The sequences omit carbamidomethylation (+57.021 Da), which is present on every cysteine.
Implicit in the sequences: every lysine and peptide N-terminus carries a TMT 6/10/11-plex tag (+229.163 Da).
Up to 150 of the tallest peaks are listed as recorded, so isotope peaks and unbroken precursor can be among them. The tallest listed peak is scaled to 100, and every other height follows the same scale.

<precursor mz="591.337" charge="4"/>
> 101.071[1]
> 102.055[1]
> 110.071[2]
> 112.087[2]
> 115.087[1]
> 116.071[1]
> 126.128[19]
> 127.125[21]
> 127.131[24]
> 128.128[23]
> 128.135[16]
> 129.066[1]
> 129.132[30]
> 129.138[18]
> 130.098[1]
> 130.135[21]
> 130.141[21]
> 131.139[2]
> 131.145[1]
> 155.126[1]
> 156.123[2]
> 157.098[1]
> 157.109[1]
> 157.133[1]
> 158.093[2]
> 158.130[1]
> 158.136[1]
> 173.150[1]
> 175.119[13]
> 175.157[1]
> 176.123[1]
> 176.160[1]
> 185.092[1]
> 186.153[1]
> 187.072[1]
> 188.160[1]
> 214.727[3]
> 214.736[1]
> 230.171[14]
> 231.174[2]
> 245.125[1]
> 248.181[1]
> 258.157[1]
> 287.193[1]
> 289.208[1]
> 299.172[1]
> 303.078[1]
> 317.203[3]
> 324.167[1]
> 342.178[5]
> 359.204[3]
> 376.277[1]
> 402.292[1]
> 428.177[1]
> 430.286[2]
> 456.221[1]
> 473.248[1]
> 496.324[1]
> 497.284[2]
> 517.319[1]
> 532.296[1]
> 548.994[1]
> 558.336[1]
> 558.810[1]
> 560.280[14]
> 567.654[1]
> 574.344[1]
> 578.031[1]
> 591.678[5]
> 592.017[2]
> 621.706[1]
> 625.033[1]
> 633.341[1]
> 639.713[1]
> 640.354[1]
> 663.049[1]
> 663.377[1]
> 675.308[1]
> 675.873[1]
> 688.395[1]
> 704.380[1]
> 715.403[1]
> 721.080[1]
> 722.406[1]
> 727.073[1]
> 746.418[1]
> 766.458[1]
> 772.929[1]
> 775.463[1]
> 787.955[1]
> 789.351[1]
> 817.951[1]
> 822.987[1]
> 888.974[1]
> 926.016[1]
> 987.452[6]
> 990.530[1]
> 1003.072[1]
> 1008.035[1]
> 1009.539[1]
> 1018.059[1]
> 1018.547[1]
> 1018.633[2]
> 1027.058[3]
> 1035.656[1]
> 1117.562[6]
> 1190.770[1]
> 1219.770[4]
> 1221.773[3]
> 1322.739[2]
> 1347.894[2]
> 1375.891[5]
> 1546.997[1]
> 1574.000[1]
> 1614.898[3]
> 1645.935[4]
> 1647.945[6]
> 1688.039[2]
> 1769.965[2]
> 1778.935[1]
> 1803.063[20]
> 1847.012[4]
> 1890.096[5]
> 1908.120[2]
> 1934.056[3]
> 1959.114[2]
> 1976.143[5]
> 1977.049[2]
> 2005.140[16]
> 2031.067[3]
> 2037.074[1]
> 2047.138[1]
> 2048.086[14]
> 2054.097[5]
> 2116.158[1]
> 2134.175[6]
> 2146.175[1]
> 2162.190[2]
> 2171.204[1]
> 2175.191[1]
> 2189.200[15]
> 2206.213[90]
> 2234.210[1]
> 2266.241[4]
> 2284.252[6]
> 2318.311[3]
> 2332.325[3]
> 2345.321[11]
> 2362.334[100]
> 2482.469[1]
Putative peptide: SISGSKKPTNDSNPSR [confident, 99%]
Elemental formula: C91[13C]12H175N26[15N]3O33 | Share of listed intensity explained: 58% | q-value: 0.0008 | Taxon: Homo sapiens
Ions assigned: 112.087 imm. R-NH3, 126.128 reporter ion, 127.125 reporter ion, 127.131 reporter ion, 128.128 reporter ion, 128.135 reporter ion, 129.132 reporter ion, 129.138 reporter ion, 130.135 reporter ion, 130.141 reporter ion, 131.139 reporter ion, 131.145 reporter ion, 157.109 y1-H2O, 158.093 y1-NH3, 175.119 y1, 176.123 y1 13C, 230.171 whole tag, 231.174 whole tag 13C, 245.125 y2-NH3, 289.208 a1, 317.203 b1, 342.178 y3-NH3, 359.204 y3, 402.292 a2, 430.286 b2, 456.221 y4-NH3, 473.248 y4, 517.319 b3, 560.280 y5, 574.344 b4, 675.308 y6, 789.351 y7, 987.452 y9, 1018.633 b6, 1347.894 a7, 1375.891 b7, 1574.000 b9, 1688.039 b10, 1803.063 b11, 1890.096 b12, 2171.204 b15-NH3, 2362.334 precursor

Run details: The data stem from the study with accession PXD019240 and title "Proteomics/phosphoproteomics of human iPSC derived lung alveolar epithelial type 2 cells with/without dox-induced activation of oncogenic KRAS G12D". Biological source: Homo sapiens. Conditions of this sample: strain: iPSC line with NKX2-1 GFP and SFTPC tdTomato reporters; material: iPSC-derived alveolar epithelial type 2 cells; genotype: doxycycline-inducible KRAS G12D in AAVS1; extract: whole proteome; tmt mix: doxycycline vs vehicle. Digestion protease: trypsin. MS/MS acquired on Q Exactive HF-X. Peaks come from MaxQuant's processed lists, in which most multiply charged fragments are given as 1+.